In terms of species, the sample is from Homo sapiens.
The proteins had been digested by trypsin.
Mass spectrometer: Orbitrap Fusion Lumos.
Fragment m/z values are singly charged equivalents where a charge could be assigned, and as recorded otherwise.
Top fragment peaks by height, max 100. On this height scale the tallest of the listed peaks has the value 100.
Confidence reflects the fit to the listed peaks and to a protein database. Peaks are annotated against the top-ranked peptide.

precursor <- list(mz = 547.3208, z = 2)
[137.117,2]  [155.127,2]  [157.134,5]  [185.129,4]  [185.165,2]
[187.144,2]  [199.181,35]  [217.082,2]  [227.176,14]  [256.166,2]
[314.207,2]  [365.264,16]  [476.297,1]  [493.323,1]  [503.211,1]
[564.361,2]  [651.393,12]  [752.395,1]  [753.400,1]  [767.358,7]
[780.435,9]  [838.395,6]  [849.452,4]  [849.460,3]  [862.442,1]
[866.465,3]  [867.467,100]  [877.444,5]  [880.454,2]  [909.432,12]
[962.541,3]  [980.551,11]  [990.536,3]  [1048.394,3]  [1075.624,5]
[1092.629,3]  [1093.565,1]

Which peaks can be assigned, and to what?
137.117 = y1-H2O+, 155.127 = y1+, 199.181 = a2+, 217.082 = SE internal, 227.176 = b2+, 314.207 = b3+, 365.264 = y3+, 476.297 = y4-NH3+, 493.323 = y4+, 564.361 = y5+, 651.393 = y6+, 780.435 = y7+, 849.452 = y8-H2O+, 867.467 = y8+, 962.541 = y9-H2O+, 980.551 = y9+

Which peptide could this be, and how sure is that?
LLSESAQPLK[Label:13C(6)15N(2)] (prob. 0.99)

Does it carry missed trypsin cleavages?
The peptide contains none.

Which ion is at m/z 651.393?
m/z 651.393 is due to y6+, that is, the last 6 residues (SAQPLK), charge 1+.

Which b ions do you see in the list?
b2 and b3.

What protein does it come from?
Thioredoxin-related transmembrane protein 1 (TMX1, Q9H3N1), residues 224 to 233.